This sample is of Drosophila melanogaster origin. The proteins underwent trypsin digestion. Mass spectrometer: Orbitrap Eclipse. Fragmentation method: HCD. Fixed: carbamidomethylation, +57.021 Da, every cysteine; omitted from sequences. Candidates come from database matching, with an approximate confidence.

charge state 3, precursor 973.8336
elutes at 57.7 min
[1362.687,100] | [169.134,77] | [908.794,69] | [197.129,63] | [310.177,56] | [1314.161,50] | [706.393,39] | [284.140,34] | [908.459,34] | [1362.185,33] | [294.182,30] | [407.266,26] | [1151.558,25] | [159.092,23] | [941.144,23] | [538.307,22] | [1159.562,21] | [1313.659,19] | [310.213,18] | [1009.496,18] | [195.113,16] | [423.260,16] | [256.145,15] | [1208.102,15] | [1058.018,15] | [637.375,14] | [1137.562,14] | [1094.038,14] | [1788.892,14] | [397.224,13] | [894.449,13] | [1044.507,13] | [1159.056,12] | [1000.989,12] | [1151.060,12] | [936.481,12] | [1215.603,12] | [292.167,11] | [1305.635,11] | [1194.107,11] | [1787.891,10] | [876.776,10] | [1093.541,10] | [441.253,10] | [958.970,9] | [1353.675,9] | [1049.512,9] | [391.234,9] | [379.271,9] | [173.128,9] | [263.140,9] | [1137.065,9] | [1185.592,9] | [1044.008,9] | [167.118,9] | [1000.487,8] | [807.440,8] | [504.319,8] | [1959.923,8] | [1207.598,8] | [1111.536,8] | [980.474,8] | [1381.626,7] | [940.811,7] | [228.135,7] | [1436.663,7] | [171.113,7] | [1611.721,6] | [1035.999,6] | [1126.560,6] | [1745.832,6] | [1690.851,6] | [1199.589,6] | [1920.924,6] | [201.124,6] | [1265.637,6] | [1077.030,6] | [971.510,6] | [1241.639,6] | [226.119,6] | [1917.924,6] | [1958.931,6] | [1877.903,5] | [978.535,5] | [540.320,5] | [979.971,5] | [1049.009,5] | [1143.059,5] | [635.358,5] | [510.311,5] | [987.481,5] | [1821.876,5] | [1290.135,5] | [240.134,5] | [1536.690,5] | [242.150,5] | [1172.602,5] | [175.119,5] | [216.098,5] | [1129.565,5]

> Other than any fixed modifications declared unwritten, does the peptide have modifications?
No, there is none to report.

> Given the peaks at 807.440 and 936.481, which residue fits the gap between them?
The peaks are 129.041 apart, matching glutamate (E) with residue mass 129.043.

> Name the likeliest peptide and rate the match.
VPPPVIMVQNVNFRYNDETPWIYK
ID confidence: 99%

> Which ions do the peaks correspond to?
imm. W: 159.092
a2: 169.134
b2: 197.129
y2-H2O: 292.167
b3: 294.182
y2: 310.177
int. PVI: 310.213
b4: 391.234
int. PWI: 397.224
int. PPVI: 407.266
y3: 423.260
int. PVIM: 441.253
int. PPPVI: 504.319
int. PPVIM: 538.307
int. PVIMV: 540.320
int. PPPVIM: 635.358
int. PPVIMV: 637.375
y5: 706.393
y6: 807.440
y22+++: 908.459
y22+++ 13C: 908.794
y7: 936.481
y23+++: 940.811
y23+++ 13C: 941.144
y15++: 979.971
y15++ 13C: 980.474
y16++: 1044.008
y16++ 13C: 1044.507
y17++: 1093.541
y17++ 13C: 1094.038
y18++: 1159.056
y18++ 13C: 1159.562
y19++: 1215.603
y21++: 1313.659
y21++ 13C: 1314.161
y22-NH3++: 1353.675
y22++: 1362.185
y22++ 13C: 1362.687
y13: 1745.832
y15: 1958.931
y15 13C: 1959.923